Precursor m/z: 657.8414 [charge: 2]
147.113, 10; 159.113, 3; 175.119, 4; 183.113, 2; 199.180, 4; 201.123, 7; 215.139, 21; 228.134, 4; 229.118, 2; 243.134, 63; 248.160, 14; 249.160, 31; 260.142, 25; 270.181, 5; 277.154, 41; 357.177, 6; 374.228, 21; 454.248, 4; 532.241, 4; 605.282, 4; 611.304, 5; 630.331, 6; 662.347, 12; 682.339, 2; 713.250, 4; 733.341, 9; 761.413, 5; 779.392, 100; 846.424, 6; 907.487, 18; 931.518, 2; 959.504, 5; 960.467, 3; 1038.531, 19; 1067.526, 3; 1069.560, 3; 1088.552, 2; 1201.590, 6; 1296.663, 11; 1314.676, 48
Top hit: LYMKPASFETK
Assignment confidence: almost certain, 99%
Modifications: none; Molecular formula: C61H95N13O17S; Calculated mass: 1313.6690 Da; Intensity explained: 61%; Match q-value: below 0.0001; Stretches of unproven order: S7-E9
Fragment annotation: 779.39 is y(7) | 1314.68 is prec | 277.15 is b(2) | 249.16 is a(2) | 260.14 is int. MK | 1038.53 is y(9) | 907.49 is y(8) | 248.16 is y(2) | 147.11 is y(1) | 1201.59 is y(10) | 611.30 is y(5) | 532.24 is int. PASFE | 454.25 is y(8)^2 | 1067.53 is b(9) | 682.34 is y(6)

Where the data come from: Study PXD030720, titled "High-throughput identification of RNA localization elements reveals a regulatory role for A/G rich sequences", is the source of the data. The analysed material came from Mus musculus. Recorded for this sample: material: RNA pull-down eluate from differentiated neuronal cell lysate; extract: desthiobiotinylated RNA affinity purification. Enzyme used for proteolysis: trypsin. Mass spectrometer: Q Exactive HF. These are deconvoluted peaks, so an ion of higher charge, the precursor included, can appear at its 1+ m/z.